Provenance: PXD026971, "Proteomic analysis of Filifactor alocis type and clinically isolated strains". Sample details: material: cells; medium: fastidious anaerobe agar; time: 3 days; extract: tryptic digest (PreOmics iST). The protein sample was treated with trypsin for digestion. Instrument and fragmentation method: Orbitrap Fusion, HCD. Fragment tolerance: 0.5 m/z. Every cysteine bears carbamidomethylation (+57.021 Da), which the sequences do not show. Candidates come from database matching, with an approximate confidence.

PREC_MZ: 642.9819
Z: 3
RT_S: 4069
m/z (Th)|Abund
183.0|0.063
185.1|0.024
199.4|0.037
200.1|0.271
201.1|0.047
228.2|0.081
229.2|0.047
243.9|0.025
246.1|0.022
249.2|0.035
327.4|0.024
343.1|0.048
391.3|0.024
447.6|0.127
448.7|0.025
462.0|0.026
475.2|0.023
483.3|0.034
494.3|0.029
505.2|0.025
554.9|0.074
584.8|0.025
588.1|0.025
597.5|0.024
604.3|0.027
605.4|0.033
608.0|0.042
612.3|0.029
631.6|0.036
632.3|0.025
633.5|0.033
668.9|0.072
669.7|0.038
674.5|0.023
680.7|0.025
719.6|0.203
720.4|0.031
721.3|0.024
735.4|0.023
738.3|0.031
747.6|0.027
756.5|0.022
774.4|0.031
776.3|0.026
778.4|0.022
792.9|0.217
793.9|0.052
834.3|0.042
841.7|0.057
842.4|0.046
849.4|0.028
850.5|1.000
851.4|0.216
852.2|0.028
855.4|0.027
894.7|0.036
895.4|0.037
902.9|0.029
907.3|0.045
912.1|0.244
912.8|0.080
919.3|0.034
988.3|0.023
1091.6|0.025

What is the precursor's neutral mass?
The calculation (m/z − 1.00728) × 3 returns 1925.924 Da.

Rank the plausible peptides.
- NIDFTEVVDRTNYNAR 99%

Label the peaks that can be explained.
200.1 -> a2, 228.2 -> b2, 246.1 -> y2, 447.6 -> y7 2+, 554.9 -> y9 2+, 604.3 -> y10 2+, 668.9 -> y11 2+, 719.6 -> y12 2+, 738.3 -> y6, 792.9 -> y13 2+, 850.5 -> y14 2+

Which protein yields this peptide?
Hydrolase, TatD family (HMPREF0389_00352, D6GRZ6), residues 234 to 249.